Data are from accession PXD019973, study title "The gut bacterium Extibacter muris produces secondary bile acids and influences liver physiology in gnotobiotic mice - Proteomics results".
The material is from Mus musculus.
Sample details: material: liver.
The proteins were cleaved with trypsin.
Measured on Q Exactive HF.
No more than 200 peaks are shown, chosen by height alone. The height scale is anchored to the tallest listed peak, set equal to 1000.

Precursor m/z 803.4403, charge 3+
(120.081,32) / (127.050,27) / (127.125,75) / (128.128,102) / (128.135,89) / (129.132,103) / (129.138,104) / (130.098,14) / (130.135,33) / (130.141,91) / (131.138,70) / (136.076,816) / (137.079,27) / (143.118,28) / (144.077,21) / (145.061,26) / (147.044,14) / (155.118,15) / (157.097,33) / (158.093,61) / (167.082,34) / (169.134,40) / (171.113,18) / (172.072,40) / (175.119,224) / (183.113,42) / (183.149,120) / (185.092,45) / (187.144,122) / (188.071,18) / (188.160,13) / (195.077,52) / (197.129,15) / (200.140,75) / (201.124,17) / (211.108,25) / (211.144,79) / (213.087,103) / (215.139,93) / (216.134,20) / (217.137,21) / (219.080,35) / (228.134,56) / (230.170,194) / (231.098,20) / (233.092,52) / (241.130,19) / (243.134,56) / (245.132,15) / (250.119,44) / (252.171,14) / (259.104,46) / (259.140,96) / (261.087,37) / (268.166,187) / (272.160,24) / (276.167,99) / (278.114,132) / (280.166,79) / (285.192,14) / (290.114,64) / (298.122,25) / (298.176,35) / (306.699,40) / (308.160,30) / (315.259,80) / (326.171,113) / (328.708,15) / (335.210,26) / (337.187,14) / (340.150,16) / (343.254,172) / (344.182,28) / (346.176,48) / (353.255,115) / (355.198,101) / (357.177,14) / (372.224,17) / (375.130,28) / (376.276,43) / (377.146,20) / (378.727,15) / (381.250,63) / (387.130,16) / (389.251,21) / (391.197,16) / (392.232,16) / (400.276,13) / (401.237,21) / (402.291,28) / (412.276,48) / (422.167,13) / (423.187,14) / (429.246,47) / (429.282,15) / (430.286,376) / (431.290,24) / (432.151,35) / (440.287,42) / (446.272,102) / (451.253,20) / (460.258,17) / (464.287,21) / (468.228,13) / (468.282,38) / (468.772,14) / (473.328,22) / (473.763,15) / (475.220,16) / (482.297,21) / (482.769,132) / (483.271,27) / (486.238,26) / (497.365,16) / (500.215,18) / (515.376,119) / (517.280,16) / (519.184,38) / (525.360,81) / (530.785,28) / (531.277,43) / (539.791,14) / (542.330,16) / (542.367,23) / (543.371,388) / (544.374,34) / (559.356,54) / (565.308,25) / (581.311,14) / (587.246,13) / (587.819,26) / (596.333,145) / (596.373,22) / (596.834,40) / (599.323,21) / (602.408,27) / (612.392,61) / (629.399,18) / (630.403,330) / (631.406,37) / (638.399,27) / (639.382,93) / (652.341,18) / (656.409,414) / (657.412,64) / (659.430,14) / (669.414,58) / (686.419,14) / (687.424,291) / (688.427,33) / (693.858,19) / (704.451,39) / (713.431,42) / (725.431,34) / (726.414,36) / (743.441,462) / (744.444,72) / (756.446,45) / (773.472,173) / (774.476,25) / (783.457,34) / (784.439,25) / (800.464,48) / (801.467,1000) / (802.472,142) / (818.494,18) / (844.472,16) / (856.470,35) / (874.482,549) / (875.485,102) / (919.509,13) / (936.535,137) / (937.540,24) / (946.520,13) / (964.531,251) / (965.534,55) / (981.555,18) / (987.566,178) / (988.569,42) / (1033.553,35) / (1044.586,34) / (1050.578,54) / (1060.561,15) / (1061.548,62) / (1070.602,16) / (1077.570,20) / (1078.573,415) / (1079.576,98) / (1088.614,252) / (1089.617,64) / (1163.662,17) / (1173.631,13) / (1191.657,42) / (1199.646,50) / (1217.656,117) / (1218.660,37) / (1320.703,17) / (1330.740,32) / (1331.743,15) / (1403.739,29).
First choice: (+229.16)-LSISGNYNLETLMSPLGITR [very high, 99%]
Elemental formula: C103[13C]4H179N26[15N]O33S
Calculated mass: 2407.2984 Da
Precursor mass error: +0.3 ppm
Backbone bonds with an ion: 19 of 19
Source protein: Alpha-1-antitrypsin 1-5 (Serpina1e, Q00898)
Protein's organism: Mus musculus
Precursor neutral mass: 2407.299 Da
Fragment assignments:
801.467,b6
136.076,Y immonium
874.482,y8
743.441,y7
1078.573,b8
656.409,y6
543.371,b3
430.286,b2
630.403,b4
687.424,b5
1088.614,y10
964.531,b7
175.119,y1
230.170,intact tag
268.166,internal PLG
987.566,y9
773.472,a6
343.254,b1
802.472,b6 isotope
936.535,a7
278.114,internal NY
187.144,internal TL-CO
183.149,internal PL-CO
515.376,a3
1217.656,y11
326.171,internal LET-H2O
129.138,reporter
213.087,internal ET-H2O
129.132,reporter
446.272,y4
128.128,reporter
875.485,y8 isotope
355.198,internal SPLG
276.167,y2
1079.576,b8 isotope
259.140,y2-NH3
215.139,internal TL
639.382,y6-NH3
130.141,reporter
128.135,reporter
525.360,b3-H2O
315.259,a1
211.144,internal PL
280.166,internal SPL-H2O
127.125,reporter
200.140,internal NL-CO
744.444,y7 isotope
131.138,reporter
1089.617,y10 isotope
657.412,y6 isotope
381.250,internal PLGI
1061.548,b8-NH3
612.392,b4-H2O
158.093,y1-NH3
669.414,b5-H2O
228.134,internal NL
243.134,internal LE
965.534,b7 isotope
559.356,y5
1050.578,a8
1199.646,y11-H2O
412.276,b2-H2O
429.246,y4-NH3
259.104,internal SGN
185.092,internal SP
250.119,internal NY-CO
183.113,internal SI-H2O
988.569,y9 isotope
1191.657,b9
172.072,internal GN
1218.660,y11 isotope
631.406,b4 isotope
726.414,y7-NH3
219.080,internal MS
856.470,y8-H2O
298.176,internal SPL
544.374,b3 isotope
167.082,internal SP-H2O
725.431,y7-H2O
783.457,b6-H2O
688.427,b5 isotope
130.135,reporter
157.097,internal SP-CO
1330.740,y12
1403.739,b11-H2O
402.291,a2
344.182,internal LET
143.118,internal LG-CO
602.408,a4
638.399,y6-H2O
127.050,internal SG-H2O
137.079,Y immonium isotope
145.061,internal SG
774.476,a6 isotope
784.439,b6-NH3
431.290,b2 isotope
937.540,a7 isotope
272.160,internal GIT
217.137,internal LM-CO
482.297,internal PLGIT
389.251,y3
144.077,internal GN-CO
231.098,internal ET
171.113,internal LG
1320.703,b10
372.224,y7^2
201.124,internal SI
1163.662,a9
1070.602,y10-H2O
475.220,internal ETLM
391.197,internal YNL
542.330,y5-NH3
328.708,y6^2
197.129,internal TL-H2O
1331.743,y12 isotope
245.132,internal LM
1060.561,b8-H2O
659.430,a5
357.177,internal NLE
422.167,internal SGNY
946.520,b7-H2O